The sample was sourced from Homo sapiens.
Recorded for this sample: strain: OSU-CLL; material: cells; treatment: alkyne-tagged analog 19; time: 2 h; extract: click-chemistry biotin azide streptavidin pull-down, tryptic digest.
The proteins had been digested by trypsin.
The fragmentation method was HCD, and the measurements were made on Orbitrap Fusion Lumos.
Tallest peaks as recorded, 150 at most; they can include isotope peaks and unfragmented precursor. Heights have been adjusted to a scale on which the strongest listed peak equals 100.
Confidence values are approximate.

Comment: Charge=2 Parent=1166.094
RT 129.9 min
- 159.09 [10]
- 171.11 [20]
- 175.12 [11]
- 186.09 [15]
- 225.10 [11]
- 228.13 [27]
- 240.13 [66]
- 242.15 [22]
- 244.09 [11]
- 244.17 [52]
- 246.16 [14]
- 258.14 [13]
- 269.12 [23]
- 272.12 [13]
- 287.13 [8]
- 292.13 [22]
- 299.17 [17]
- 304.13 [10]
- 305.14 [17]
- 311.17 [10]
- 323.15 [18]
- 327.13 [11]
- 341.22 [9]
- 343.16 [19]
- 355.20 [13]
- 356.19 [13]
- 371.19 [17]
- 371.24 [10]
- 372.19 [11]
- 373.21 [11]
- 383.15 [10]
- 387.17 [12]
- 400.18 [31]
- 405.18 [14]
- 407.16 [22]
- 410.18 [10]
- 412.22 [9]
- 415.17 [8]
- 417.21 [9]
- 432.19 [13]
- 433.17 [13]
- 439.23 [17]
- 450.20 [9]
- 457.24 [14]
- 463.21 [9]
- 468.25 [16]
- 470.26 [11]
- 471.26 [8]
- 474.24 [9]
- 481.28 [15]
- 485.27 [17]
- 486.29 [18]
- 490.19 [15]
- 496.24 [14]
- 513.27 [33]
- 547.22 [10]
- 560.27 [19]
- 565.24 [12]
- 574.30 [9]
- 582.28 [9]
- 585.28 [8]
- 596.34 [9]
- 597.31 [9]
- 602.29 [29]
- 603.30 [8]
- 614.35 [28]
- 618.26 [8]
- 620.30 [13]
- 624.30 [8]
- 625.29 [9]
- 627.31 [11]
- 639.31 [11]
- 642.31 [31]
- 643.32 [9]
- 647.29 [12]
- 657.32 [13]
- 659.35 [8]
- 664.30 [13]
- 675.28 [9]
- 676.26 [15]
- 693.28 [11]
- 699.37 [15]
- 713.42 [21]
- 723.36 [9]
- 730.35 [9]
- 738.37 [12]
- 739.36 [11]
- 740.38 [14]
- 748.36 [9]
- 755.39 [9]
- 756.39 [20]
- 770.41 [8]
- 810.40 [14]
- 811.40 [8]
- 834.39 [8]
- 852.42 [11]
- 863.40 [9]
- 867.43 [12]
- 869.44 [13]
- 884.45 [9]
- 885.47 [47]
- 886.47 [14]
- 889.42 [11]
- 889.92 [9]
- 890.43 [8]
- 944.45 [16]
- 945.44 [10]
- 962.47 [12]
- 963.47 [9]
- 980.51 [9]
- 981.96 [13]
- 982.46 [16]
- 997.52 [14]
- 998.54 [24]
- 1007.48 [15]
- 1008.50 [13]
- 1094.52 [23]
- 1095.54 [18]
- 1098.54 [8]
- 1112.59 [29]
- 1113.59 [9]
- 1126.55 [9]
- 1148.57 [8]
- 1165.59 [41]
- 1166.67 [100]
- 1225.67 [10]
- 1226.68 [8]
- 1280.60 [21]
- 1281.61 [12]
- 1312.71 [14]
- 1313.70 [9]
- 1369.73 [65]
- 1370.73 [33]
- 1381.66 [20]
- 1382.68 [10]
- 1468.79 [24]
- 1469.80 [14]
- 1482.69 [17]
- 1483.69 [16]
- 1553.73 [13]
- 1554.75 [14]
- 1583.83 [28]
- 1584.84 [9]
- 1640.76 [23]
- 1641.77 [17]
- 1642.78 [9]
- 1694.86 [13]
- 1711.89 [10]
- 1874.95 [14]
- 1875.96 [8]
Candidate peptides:
- GLQGTYQDVGSLNIGDVQLEKP (99%)
Chemical formula: C101H163N27O36
Intensity explained: 42%
Protein: B-cell antigen receptor complex-associated protein alpha chain (CD79A, P11912)
Residues: 205-226
Protein's organism: Homo sapiens
Order not shown by the fragments: G1-L2, G15-D16, K21-P22
Ions assigned: b(2) (171.11), internal GSL-H2O (240.13), y(2) (244.17), internal GSL (258.14), internal QGT-H2O (269.12), internal DVG (272.12), internal QGT (287.13), b(3) (299.17), internal LNI (341.22), internal QDV (343.16), y(3)-H2O (355.20), b(4) (356.19), internal QLE (371.19), internal GSLN (372.19), y(3) (373.21), internal QDVG (400.18), internal YQD (407.16), b(5)-H2O (439.23), internal QGTY (450.20), b(5) (457.24), internal VQLE (470.26), y(4) (486.29), y(5)-H2O (596.34), y(5)-NH3 (597.31), b(6)-H2O (602.29), b(6)-H2O 13C (603.30), y(5) (614.35), b(6) (620.30), y(6) (713.42), b(7)-H2O (730.35), b(7) (748.36), b(8) (863.40), y(8) (885.47), y(8) 13C (886.47), b(9)-H2O (944.45), b(9) (962.47), b(9) 13C (963.47), y(9) (998.54), y(19)-NH3(2+) (1008.50), y(10) (1112.59), y(10) 13C (1113.59), y(11) (1225.67), y(12) (1312.71), y(12) 13C (1313.70), y(13) (1369.73), y(13) 13C (1370.73), y(14) (1468.79), y(14) 13C (1469.80), y(15) (1583.83), y(15) 13C (1584.84), y(16)-NH3 (1694.86), y(16) (1711.89), y(17) (1874.95), y(17) 13C (1875.96)